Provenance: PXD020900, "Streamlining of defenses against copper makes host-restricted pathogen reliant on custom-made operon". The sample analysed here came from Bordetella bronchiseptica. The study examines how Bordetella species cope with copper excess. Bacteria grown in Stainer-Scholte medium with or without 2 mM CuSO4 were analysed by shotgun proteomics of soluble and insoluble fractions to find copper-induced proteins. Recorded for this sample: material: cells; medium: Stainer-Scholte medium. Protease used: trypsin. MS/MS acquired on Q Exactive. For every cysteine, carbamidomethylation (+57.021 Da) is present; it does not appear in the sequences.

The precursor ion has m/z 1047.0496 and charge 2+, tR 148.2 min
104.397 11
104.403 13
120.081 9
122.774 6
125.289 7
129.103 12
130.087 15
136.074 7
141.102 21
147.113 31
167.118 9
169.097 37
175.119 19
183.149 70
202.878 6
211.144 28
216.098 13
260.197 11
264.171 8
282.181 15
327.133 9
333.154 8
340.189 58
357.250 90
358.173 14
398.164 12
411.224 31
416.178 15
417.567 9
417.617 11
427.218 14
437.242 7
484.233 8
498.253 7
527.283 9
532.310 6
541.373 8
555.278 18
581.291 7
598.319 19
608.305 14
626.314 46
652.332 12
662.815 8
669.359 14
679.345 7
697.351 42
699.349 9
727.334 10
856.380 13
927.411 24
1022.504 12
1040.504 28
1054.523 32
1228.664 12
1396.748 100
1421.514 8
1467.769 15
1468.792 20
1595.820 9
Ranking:
- APIESGAAPAGSGSNGVEAIPIK (prob. 0.99)
Molecular formula: C90H149N25O32
Calculated mass: 2092.0800 Da
Intensity explained: 69%
Bond coverage: 12 of 22
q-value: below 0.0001
Protein's organism: Bordetella bronchiseptica
Ion assignments:
147.113 → y1
260.197 → y2
357.250 → y3
541.373 → y5
1228.664 → y13
1396.748 → y15
1467.769 → y16
1595.820 → y18
169.097 → b2
282.181 → b3
411.224 → b4
498.253 → b5
555.278 → b6
626.314 → b7
697.351 → b8
129.103 → y1-H2O
130.087 → y1-NH3
264.171 → b3-H2O
608.305 → b7-H2O
679.345 → b8-H2O
141.102 → a2
527.283 → a6
598.319 → a7
669.359 → a8
183.149 → PI-CO internal
211.144 → PI internal
216.098 → SGA internal
340.189 → PIE internal
358.173 → SNGV internal
427.218 → PIES internal